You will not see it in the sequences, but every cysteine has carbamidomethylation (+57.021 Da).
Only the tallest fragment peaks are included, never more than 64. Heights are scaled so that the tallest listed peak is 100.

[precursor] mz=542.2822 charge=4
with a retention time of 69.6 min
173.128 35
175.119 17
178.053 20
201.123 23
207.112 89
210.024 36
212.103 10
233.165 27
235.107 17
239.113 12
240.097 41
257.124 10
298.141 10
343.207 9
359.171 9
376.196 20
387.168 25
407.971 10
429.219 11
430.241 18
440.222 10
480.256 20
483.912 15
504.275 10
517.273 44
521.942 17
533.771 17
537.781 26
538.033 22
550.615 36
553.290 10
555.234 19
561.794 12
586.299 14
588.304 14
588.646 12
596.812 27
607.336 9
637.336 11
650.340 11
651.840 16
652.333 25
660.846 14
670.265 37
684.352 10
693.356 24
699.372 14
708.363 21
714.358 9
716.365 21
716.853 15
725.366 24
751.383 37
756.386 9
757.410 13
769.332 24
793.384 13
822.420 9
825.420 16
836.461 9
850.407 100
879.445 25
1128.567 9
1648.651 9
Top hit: QQFLSLEQANKGAPHSSPAR
Posterior probability: 0.99
Explained intensity: 59%
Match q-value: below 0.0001
Protein: Mitotic interactor and substrate of PLK1 (MISP, Q8IVT2)
Position in protein: 198-217
Neutral mass: 2165.100 Da
Order not fixed by the main ion series: S5-L6, A9-N10, P14-H15, P18-A19
Annotation: [(175.12, "y1"), (343.21, "y3"), (430.24, "y4"), (751.38, "y7"), (376.20, "y7 2+"), (822.42, "y8"), (879.45, "y9"), (440.22, "y9 2+"), (504.28, "y10 2+"), (596.81, "y12 2+"), (660.85, "y13 2+"), (725.37, "y14 2+"), (483.91, "y14 3+"), (588.30, "y17 3+"), (637.34, "y18 3+"), (257.12, "b2"), (517.27, "b4"), (708.36, "b13 2+"), (825.42, "b15 2+"), (550.62, "b15 3+"), (207.11, "y4-NH3 2+"), (651.84, "y13-H2O 2+"), (652.33, "y13-NH3 2+"), (716.37, "y14-H2O 2+"), (716.85, "y14-NH3 2+"), (239.11, "b2-H2O"), (240.10, "b2-NH3"), (387.17, "b3-NH3"), (586.30, "b5-H2O"), (699.37, "b6-H2O"), (537.78, "prec-H2O 4+"), (538.03, "prec-NH3 4+"), (173.13, "internal-LS-CO"), (201.12, "internal-LS")]

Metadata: The study covers Homo sapiens and Mus musculus. Proteins were subjected to digestion with trypsin. The mass spectrometer was Q Exactive.